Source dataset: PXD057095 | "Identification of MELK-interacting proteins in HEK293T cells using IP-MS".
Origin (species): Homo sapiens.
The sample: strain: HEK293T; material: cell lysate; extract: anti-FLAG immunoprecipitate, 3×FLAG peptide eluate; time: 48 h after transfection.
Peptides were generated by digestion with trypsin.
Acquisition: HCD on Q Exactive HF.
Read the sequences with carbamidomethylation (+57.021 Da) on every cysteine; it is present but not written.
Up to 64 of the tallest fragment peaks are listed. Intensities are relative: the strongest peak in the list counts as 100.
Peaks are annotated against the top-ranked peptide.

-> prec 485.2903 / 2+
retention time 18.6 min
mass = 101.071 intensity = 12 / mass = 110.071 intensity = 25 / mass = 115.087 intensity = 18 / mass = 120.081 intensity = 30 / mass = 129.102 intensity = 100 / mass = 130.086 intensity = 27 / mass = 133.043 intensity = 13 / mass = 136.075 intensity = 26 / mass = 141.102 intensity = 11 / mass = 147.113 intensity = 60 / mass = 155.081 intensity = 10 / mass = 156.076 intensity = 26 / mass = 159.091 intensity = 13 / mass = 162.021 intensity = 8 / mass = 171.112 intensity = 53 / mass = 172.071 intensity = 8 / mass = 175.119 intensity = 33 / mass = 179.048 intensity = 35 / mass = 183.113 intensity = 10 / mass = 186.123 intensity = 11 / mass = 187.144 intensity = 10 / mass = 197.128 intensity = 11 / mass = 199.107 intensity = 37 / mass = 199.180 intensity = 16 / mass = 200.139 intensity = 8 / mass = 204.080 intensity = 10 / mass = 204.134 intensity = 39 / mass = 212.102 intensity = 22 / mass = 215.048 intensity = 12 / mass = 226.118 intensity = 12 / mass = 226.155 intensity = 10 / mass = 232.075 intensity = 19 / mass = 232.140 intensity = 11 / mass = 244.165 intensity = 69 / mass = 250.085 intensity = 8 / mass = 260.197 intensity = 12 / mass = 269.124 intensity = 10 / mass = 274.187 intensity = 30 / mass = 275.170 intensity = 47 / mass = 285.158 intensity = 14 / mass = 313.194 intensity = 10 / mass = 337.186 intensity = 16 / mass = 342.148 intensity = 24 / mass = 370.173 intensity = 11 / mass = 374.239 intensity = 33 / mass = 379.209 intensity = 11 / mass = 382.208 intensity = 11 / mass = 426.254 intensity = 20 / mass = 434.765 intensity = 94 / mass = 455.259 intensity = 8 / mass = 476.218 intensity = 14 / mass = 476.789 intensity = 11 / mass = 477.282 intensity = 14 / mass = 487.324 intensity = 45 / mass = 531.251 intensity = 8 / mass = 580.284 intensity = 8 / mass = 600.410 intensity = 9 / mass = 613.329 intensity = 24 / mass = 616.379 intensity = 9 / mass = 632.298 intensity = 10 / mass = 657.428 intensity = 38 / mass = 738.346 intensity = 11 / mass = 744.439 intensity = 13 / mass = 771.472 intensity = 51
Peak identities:
y1-18 129.102
y9^2 434.765
y5^2 244.165
y1 147.113
a2 171.112
y8 771.472
y3 275.170
y5 487.324
y2 204.134
y7 657.428
b2 199.107
y4 374.239
y1-17 130.086
int. PN 212.102
y9-17^2 426.254
a3 285.158
y2-18 186.123
b4 370.173
int. PNGI 382.208
int. PNG 269.124
y6 600.410
int. NG 172.071
Interpretation: TPNGIIVAGK, 99%
Mods: none
Calculated monoisotopic mass: 968.5655 Da
Mass error: +0.6 ppm
Share of listed intensity explained: 56%
Bond coverage: 9 of 9
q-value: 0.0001
Species: Homo sapiens
Observed mass: 968.566 Da